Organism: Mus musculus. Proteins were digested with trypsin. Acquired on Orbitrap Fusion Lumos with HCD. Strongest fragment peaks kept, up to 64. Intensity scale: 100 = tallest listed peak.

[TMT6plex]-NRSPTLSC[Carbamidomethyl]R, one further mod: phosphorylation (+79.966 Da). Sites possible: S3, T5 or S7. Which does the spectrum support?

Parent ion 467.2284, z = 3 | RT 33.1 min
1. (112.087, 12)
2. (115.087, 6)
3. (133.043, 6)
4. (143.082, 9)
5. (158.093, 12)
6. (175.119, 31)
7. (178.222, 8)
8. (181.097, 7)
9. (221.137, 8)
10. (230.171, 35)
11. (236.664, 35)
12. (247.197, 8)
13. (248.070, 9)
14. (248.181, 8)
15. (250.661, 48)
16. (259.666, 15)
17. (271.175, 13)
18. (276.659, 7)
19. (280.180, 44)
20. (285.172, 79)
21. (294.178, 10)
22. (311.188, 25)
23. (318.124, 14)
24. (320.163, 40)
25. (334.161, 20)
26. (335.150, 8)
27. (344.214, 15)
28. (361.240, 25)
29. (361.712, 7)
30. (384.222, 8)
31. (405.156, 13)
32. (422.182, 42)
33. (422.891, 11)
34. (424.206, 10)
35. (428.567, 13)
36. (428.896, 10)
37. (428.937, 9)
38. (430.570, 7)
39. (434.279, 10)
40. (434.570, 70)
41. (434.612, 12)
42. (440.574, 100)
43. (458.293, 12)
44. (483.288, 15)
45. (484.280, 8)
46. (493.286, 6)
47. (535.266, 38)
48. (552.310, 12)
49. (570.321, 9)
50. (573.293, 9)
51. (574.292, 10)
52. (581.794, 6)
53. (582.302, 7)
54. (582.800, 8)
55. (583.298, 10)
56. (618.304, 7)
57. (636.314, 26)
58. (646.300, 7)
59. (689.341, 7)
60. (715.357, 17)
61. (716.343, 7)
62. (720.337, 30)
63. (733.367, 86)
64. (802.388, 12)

A modification at S3 accounts for b3^2 at 334.161, y5 at 636.314 and y6 at 733.367, whereas one at T5 does not. Supporting ion data: y3 at 422.182, y4 at 535.266 and y6 at 733.367. Fit: S3, not S7. S3 bears the modification, and the peptide is [TMT6plex]-NRS[Phospho]PTLSC[Carbamidomethyl]R.

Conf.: near certain
Identified fragments:
mz,ion
112.087,imm. R-17
133.043,imm. C(cam)
158.093,y1-17
175.119,y1
230.171,tag ion
248.070,internal SC[Carbamidomethyl]
250.661,b2^2
285.172,b3-98^2
318.124,y2-17
334.161,b3^2
335.150,y2
344.214,b1
384.222,b5-98^2
405.156,y3-17
422.182,y3
424.206,b5-18^2
434.570,precursor-98^3
483.288,b2-17
484.280,b7-98^2
535.266,y4
618.304,y5-18
636.314,y5
715.357,y6-18
716.343,y6-17
733.367,y6
802.388,y7-98